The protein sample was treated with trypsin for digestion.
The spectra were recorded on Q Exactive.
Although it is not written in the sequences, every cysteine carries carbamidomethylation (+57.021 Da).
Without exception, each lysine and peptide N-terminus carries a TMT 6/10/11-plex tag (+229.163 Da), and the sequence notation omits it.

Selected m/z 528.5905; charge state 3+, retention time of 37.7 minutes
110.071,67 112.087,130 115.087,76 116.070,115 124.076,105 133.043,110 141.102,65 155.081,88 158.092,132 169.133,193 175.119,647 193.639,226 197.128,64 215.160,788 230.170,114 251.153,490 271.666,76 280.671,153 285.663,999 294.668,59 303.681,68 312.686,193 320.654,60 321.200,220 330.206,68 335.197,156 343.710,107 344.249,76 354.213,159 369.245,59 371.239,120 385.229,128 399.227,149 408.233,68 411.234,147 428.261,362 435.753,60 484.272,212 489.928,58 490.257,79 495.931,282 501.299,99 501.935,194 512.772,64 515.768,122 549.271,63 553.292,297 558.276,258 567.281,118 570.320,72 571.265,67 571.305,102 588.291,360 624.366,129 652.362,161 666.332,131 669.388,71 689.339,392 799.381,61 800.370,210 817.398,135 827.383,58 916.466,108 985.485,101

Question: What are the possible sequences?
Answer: RDS[+79.9663]VQTCGPVR
Probability correct: 0.99

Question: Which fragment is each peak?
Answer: 112.087 [imm R-NH3], 133.043 [imm C(cam)], 155.081 [internal GP], 158.092 [y_1-NH3+], 169.133 [internal PV-CO], 175.119 [y_1+], 193.639 [b_1++], 197.128 [internal PV], 230.170 [cleaved tag], 251.153 [b_2++], 285.663 [b_3-H3PO4++], 335.197 [b_4-H3PO4++], 354.213 [y_3-NH3+], 371.239 [y_3+], 399.227 [b_5-H3PO4++], 411.234 [y_4-NH3+], 428.261 [y_4+], 484.272 [b_2-NH3+], 495.931 [precursor-H3PO4+++], 501.299 [b_2+], 558.276 [b_8-H3PO4++], 570.320 [b_3-H3PO4+], 571.265 [y_5-NH3+], 588.291 [y_5+], 669.388 [b_4-H3PO4+], 689.339 [y_6+], 799.381 [y_7-H2O+], 800.370 [y_7-NH3+], 817.398 [y_7+], 916.466 [y_8+], 985.485 [y_9-H3PO4+]

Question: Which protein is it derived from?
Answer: Tumor necrosis factor receptor superfamily member 19 (TNFRSF19, Q9NS68), residues 239 to 249.